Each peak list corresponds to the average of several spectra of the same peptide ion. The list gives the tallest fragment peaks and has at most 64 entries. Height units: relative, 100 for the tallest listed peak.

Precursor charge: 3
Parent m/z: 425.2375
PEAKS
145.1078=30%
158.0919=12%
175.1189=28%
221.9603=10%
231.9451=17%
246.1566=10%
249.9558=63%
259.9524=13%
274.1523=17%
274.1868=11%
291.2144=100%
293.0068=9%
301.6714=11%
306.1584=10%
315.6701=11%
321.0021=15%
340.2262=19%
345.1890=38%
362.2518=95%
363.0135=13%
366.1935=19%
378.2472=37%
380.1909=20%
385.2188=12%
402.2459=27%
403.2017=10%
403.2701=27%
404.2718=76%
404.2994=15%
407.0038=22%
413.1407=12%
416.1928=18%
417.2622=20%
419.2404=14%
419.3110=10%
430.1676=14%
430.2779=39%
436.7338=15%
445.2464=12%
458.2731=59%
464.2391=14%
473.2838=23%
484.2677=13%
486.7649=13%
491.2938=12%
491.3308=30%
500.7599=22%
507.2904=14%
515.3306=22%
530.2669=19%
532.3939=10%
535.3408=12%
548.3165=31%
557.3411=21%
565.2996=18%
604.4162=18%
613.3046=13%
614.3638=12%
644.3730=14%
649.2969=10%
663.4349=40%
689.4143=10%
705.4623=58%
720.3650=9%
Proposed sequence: (itraq4)-ERAEELQVR, firm
Molecular formula: C50[13C]3H92N17[15N]O18; Share of listed intensity explained: 19%; Cleavages seen: 6 of 8
Ions assigned:
145.1078 intact tag
175.1189 y1
402.2459 y3
500.7599 b7(2+)
515.3306 y4
380.1909 b5(2+)
274.1523 b1
436.7338 b6(2+)
644.3730 y5
484.2677 b3-NH3
613.3046 b4-NH3
385.2188 y3-NH3
158.0919 y1-NH3
315.6701 b4(2+)
274.1868 y2
246.1566 a1

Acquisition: The sample originates from Plasmodium falciparum. How were the ions fragmented? By HCD.